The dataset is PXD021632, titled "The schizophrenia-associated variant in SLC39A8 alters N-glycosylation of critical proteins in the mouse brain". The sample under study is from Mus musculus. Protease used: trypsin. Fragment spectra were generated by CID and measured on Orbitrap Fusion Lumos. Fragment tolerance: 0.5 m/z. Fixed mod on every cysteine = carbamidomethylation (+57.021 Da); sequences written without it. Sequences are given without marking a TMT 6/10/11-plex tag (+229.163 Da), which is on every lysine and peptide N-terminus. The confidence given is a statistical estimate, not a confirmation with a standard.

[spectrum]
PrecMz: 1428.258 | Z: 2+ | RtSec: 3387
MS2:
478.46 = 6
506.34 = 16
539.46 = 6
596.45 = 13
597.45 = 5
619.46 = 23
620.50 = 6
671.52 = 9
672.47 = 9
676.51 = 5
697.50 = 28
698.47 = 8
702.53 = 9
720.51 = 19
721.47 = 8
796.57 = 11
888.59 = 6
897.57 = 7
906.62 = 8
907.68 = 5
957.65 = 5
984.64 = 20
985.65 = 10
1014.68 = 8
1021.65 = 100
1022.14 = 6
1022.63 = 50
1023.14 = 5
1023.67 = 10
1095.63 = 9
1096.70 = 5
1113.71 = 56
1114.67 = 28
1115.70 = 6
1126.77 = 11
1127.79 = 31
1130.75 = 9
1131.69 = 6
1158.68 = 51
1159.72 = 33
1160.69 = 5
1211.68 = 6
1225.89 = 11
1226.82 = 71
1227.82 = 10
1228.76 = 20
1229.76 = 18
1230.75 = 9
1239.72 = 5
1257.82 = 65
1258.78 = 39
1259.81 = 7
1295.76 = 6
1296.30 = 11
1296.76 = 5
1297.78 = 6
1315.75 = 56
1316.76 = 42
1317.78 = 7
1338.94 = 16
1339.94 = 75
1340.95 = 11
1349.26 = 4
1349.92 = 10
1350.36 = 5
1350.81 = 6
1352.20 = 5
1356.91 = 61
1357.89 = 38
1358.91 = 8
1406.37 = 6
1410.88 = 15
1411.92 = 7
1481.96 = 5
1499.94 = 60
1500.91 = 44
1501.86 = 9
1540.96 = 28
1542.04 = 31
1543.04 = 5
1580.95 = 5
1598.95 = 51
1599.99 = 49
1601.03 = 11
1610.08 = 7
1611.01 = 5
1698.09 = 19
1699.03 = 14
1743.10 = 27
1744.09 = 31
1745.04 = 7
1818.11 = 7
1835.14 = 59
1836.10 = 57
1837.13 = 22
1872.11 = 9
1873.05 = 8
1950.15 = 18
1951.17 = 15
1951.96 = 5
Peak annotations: b6 1021.65, b8 1257.82, b9 1356.91, y12 1499.94, y15 1835.14, y15 M+1 1836.10, y8 1113.71, y10 1315.75, y13 1598.95, b7 1158.68, y13 M+1 1599.99, y12 M+1 1500.91, y10 M+1 1316.76, b8 M+1 1258.78, b9 M+1 1357.89, b7 M+1 1159.72, b11 M+1 1542.04, b13 M+1 1744.09, b11 1540.96, y8 M+1 1114.67, y4 697.50, b13 1743.10, b3 619.46, y9 1228.76, y7 984.64, b4 720.51, y14 1698.09, y16 1950.15, b9-H2O 1338.94, b2 506.34, y16 M+1 1951.17, y11-H2O or b10-NH3 1410.88, y14 M+1 1699.03, y3 596.45, y5 796.57, y7 M+1 985.65, b4-H2O 702.53, b14 1872.11, a7 1130.75, y8-H2O 1095.63, b14 M+1 1873.05, b4 M+1 721.47, b5 906.62, y4 M+1 698.47, y15-NH3 1818.11, y6 897.57, b12-H2O 1610.08, b3 M+1 620.50, y10-H2O 1297.78, y2 539.46, b5-H2O 888.59, y9-NH3 1211.68, a2 478.46, y3 M+1 597.45, y13-H2O 1580.95, b5 M+1 907.68, b8-H2O 1239.72, y12-H2O 1481.96
Matches:
1) YIITWDHVVALSN[+0.9840]ESTVTGYK	very high, 99%
Elemental formula: C126[13C]8H205N27[15N]2O39; Intensity explained: 73%; Bond coverage: 17 of 20; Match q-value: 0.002; Precursor neutral mass: 2854.501 Da; Order taken from the database: Y1-I2, A10-L11, Y20-K21